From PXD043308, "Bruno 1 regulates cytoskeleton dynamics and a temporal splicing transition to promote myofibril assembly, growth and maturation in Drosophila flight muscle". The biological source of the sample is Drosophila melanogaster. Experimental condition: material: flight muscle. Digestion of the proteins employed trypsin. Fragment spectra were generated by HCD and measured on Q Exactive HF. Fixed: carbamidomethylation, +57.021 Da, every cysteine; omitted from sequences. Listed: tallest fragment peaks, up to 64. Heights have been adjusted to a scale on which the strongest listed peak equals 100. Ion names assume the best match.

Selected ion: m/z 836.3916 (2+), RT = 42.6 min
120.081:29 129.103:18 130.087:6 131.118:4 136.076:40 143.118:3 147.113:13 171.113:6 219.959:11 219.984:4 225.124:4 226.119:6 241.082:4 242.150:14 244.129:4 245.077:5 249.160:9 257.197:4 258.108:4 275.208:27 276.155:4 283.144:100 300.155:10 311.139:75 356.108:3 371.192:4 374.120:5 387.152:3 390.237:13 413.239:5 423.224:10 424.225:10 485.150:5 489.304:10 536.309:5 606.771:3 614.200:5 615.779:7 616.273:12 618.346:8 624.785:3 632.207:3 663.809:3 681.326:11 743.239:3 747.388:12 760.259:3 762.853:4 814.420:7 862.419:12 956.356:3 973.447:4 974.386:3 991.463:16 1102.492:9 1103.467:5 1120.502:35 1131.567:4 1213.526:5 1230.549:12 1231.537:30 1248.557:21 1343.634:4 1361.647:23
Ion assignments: y1 +K at 147.113, y2 +K at 275.208, y3 +D at 390.237, y4 +V at 489.304, y5 +E at 618.346, y6 +E at 747.388, y7 +D at 862.419, y8 +E at 991.463, y9 +E at 1120.502, y10 +Q at 1248.557, y10++ at 624.785, y11 +I at 1361.647, y12++ +Y at 762.853, b2 +FY at 311.139, b3 +I at 424.225, b5 +QE at 681.326, y1-H2O at 129.103, y1-NH3 at 130.087, y2-H2O at 257.197, y8-H2O at 973.447, y9-H2O at 1102.492, y9-NH3 at 1103.467, y10-H2O at 1230.549, y10-NH3 at 1231.537, y10-H2O++ at 615.779, y10-NH3++ at 616.273, y11-H2O at 1343.634, a2 at 283.144, int. IQ at 242.150, int. DK at 244.129, int. ED at 245.077, int. QE at 258.108, int. EED-H2O at 356.108, int. IQE at 371.192, int. EED at 374.120, int. QEE at 387.152, F immonium at 120.081, Y immonium at 136.076
Putative IDs:
* FYIQEEDEEVDKK (99%)
Modifications: none
Molecular formula: C74H110N16O28
Calculated mass: 1670.7675 Da
Mass error: +0.7 ppm
Share of listed intensity explained: 82%
Cleavages seen: 12 of 12
Observed mass: 1670.769 Da